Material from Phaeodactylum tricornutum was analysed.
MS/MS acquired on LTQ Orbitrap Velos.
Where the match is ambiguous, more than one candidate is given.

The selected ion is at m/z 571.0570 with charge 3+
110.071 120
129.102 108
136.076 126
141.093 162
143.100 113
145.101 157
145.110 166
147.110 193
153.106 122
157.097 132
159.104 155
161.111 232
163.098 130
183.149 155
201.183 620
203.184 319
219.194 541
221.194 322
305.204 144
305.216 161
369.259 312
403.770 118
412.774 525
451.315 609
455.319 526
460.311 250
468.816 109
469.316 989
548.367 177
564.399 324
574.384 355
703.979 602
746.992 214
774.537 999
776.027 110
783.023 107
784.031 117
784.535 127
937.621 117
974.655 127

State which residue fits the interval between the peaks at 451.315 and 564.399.
The peaks are 113.084 apart, matching leucine or isoleucine (L/I) with residue mass 113.084.

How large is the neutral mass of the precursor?
Result 1710.149 Da; calc: (m/z − 1.00728) × 3.

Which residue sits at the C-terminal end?
K = lysine.

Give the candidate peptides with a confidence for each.
(itraq8)-K(itraq8)SLPLIK(itraq8) (high)

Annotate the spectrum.
cleaved tag (305.216); b1^2 (369.259); b2-H2O^2 (403.770); b2^2 (412.774); y1 (451.315); b3-H2O^2 (460.311); b3^2 (469.316); y2 (564.399); b5^2 (574.384); y4 (774.537); b3 (937.621); y6 (974.655)

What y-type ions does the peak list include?
y1, y2, y4 and y6.

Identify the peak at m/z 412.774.
m/z 412.774, ion b2^2, the first 2 residues (KS), charge 2+.